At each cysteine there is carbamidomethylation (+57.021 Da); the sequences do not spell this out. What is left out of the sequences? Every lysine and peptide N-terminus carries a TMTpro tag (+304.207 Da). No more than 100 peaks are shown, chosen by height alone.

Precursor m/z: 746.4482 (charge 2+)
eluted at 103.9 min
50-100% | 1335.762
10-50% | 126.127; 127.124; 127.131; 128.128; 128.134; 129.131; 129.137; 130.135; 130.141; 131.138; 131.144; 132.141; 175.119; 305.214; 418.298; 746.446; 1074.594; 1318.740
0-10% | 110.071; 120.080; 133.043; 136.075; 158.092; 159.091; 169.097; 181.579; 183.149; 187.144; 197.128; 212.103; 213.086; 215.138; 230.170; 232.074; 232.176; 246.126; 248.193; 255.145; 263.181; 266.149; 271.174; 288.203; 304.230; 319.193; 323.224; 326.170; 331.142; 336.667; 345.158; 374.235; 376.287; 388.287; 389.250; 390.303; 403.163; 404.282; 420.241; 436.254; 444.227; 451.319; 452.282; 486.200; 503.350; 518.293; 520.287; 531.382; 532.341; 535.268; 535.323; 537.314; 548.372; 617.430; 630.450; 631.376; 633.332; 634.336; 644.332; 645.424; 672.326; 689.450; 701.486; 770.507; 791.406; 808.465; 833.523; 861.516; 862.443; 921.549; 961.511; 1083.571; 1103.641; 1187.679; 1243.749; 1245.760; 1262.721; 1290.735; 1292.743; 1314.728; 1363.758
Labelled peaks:
y1 175.119
y2 288.203
y3 389.250
y4 518.293
y5 631.376
y6 791.406
y7 862.443
y8 961.511
y9 1074.594
b1 418.298
b2 531.382
b3 630.450
b4 701.486
b5 861.516
b7 1103.641
y1-NH3 158.092
y2-NH3 271.174
a1 390.303
a5 833.523
precursor^2 746.446
int(VAC) 331.142
int(ACI) 345.158
int(CIE) 403.163
int(IVAC) 444.227
immonium C(cam) 133.043
whole tag 305.214
reporter 126.127
reporter 127.124
reporter 127.131
reporter 128.128
reporter 128.134
reporter 129.131
reporter 129.137
reporter 130.135
reporter 130.141
reporter 131.138
reporter 131.144
reporter 132.141
Putative IDs:
1) IIVACIETLR, 0.99
Modifications: only the fixed ones | Precursor error: +0.2 ppm | Share of listed intensity explained: 66% | Bonds covered: 9 of 9 | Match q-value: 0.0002 | From protein: Cytoskeleton-associated protein 5 (Ckap5, A2AGT5) | Location: 140-149 | Species: Mus musculus

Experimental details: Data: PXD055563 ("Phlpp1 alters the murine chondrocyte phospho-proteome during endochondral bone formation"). Derived from Mus musculus. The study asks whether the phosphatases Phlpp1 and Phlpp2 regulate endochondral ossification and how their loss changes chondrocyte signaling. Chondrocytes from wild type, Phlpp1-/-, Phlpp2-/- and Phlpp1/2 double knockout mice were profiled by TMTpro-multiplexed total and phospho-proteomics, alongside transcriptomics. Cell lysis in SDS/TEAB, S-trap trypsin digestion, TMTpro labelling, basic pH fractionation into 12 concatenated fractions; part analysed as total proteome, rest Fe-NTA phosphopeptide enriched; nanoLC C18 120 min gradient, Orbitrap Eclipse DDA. The sample: material: chondrocytes; extract: total protein (unenriched); fraction: 03. The sample was digested using trypsin.